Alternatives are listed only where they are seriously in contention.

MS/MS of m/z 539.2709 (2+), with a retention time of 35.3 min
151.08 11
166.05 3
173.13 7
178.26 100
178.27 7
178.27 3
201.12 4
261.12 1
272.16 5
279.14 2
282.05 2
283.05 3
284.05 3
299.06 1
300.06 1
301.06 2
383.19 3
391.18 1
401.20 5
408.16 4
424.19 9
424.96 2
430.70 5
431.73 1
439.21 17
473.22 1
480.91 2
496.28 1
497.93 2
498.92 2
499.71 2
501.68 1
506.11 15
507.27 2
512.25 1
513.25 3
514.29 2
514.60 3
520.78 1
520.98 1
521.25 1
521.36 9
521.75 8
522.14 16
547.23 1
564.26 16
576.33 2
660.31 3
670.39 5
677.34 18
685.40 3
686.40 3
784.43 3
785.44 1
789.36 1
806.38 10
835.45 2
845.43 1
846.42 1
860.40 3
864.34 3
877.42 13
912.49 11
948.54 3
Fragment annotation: 166.05 -> y1+ +M[Oxidation], 408.16 -> y3+ +NQ, 564.26 -> y4+ +R, 677.34 -> y5+ +L, 806.38 -> y6+ +E, 877.42 -> y7+ +A, 439.21 -> y7++, 201.12 -> b2+ +SL, 272.16 -> b3+ +A, 401.20 -> b4+ +E, 670.39 -> b6+ +LR, 784.43 -> b7+ +N, 912.49 -> b8+ +Q, 547.23 -> y4-NH3+, 660.31 -> y5-NH3+, 789.36 -> y6-NH3+, 860.40 -> y7-NH3+, 430.70 -> y7-NH3++, 383.19 -> b4-H2O+, 496.28 -> b5-H2O+, 173.13 -> a2+, 507.27 -> p-CH4SO++
Peptide call: SLAELRNQM[Oxidation]
Match probability: 0.99
Next best: none close
Molecular formula: C43H76N14O16S | Error: -1.1 ppm | Bonds covered: 7 of 8 | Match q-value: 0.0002 | Protein match: Golgin subfamily A member 2 (GOLGA2, Q08379) | Location: 438-446 | Residues the ladder does not order: S1-L2

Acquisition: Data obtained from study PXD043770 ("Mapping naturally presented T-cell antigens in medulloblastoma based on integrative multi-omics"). The analysed material came from Homo sapiens. Experimental condition: material: brain tumor tissue; clinical group: medulloblastoma; extract: HLA class I immunoprecipitation (W6/32). No enzymatic digestion preceded the measurement of these peptides. MS/MS on Orbitrap Fusion Lumos, fragmentation by CID.